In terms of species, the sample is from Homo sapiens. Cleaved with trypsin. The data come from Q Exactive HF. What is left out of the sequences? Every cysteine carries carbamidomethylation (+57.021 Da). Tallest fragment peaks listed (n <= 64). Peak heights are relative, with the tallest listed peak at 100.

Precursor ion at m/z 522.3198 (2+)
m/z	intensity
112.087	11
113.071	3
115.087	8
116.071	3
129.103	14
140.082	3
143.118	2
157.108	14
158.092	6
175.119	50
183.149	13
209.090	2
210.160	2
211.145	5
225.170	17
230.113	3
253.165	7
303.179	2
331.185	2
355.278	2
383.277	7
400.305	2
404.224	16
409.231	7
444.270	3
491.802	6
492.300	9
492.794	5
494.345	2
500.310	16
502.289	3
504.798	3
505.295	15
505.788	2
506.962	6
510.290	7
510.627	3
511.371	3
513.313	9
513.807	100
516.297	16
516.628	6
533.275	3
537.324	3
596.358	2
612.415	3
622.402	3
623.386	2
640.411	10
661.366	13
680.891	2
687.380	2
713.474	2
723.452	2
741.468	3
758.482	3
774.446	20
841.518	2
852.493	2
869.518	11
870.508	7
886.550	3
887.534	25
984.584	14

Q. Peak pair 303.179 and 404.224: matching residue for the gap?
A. With a residue mass of 101.048, threonine (T) matches the gap of 101.045.

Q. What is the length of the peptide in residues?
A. It has 8 residues.

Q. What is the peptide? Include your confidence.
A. RIIKETQR - near certain, 99%

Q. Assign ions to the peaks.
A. y1 at 175.119; y2 at 303.179; y3 at 404.224; y4 at 533.275; y5 at 661.366; y5 2+ at 331.185; y6 at 774.446; y7 at 887.534; y7 2+ at 444.270; b3 at 383.277; b4 at 511.371; b5 at 640.411; b6 at 741.468; b7 at 869.518; y1-H2O at 157.108; y1-NH3 at 158.092; y7-NH3 at 870.508; b2-NH3 at 253.165; b4-NH3 at 494.345; b5-H2O at 622.402; b5-NH3 at 623.386; b6-H2O at 723.452; b7-NH3 at 852.493; a3 at 355.278; precursor-H2O 2+ at 513.313; precursor-NH3 2+ at 513.807; TQ internal at 230.113; imm(R-NH3) at 112.087

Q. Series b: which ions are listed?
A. b3, b4, b5, b6 and b7.

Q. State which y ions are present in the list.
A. y1, y2, y3, y4, y5, y6 and y7.

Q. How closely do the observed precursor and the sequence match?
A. Calculated m/z 522.3196 implies an error of +0.3 ppm.